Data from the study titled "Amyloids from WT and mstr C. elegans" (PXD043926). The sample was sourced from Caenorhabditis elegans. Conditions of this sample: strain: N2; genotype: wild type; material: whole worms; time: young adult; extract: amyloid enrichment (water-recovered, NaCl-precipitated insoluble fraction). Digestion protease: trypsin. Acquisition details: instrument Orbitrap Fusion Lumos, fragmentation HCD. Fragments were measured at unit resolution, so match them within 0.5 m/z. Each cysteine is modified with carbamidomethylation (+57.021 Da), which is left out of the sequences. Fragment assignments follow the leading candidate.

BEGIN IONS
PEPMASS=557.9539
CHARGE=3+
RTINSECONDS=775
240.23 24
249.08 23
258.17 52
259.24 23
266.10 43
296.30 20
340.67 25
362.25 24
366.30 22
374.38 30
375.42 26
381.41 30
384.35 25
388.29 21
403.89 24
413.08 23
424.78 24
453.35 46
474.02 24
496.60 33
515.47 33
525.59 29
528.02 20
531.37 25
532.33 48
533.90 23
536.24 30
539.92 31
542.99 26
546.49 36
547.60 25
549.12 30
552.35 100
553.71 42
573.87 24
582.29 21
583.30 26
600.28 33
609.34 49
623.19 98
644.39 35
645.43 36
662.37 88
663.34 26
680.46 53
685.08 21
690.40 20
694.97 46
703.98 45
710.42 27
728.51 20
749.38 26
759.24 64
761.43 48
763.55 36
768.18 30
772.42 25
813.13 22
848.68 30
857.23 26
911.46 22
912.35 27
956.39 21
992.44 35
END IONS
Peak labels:
mz,ion
249.08,b2-NH3
266.10,b2
340.67,b6++
374.38,y3
381.41,y6++
384.35,b7++
403.89,b8-H2O++
424.78,y7++
453.35,y8++
532.33,y10++
552.35,parent-H2O+++
609.34,b5
644.39,y5-H2O
662.37,y5
680.46,b6
690.40,b13-H2O++
703.98,y13++
749.38,b7-H2O
761.43,y6
763.55,b14++
768.18,y14++
911.46,b9
992.44,y9
Hits:
1. HQLTEASGSVCKVQK [firm, 99%]
Mods: only the fixed ones; Molecular formula: C69H118N22O24S; Theoretical neutral mass: 1670.8410 Da; Error: -0.7 ppm; Matched intensity: 42%; Bonds covered: 10 of 14; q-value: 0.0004; Observed mass: 1670.840 Da